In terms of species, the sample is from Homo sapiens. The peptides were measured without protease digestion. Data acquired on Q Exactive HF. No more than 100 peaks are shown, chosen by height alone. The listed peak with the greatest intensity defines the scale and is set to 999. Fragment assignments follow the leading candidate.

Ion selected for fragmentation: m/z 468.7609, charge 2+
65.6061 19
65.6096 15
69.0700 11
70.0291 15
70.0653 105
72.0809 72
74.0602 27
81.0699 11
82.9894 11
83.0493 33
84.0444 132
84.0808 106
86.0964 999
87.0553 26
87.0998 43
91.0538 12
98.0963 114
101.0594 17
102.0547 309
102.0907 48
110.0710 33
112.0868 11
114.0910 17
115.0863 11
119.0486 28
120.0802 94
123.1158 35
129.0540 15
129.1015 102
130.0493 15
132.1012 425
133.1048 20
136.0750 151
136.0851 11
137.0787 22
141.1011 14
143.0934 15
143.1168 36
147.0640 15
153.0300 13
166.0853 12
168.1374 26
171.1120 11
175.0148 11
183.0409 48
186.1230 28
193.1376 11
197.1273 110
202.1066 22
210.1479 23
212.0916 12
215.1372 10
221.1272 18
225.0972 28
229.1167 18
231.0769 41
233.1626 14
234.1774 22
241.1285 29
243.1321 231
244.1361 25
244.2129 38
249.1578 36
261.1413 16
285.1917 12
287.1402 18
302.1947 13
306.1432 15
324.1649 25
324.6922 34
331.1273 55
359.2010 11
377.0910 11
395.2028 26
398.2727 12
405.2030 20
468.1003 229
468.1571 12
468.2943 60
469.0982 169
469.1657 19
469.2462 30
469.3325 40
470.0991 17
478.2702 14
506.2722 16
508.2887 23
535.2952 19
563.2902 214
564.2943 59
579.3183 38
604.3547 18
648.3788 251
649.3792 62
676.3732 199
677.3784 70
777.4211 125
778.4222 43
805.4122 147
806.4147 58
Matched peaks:
  132.1012 y1+ +L
  261.1413 y2+ +E
  359.2010 b3+ +TRT
  506.2722 b4+ +F
  563.2902 b5+ +G
  676.3732 b6+ +L
  805.4122 b7+ +E
  114.0910 y1-H2O+
  243.1321 y2-H2O+
  241.1285 b2-NH3+
  74.0602 a1+
  535.2952 a5+
  648.3788 a6+
  777.4211 a7+
  143.1168 GL-CO internal
  171.1120 GL internal
  306.1432 TFG internal
  84.0444 immonium E-H2O
  86.0964 immonium L/I
  102.0547 immonium E
  112.0868 immonium R-NH3
  120.0802 immonium F
  87.0998 immonium L/I 13C
  133.1048 y1+ 13C
  244.1361 y2-H2O+ 13C
  564.2943 b5+ 13C
  649.3792 a6+ 13C
  677.3784 b6+ 13C
  778.4222 a7+ 13C
  806.4147 b7+ 13C
Proposed sequence: TRTFGLEL 0.95
Modifications: none; Precursor error: -0.4 ppm; Cleavages seen: 5 of 7; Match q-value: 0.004; Taxon: Homo sapiens; Measured neutral mass: 935.507 Da; Order taken from the database: T1-T3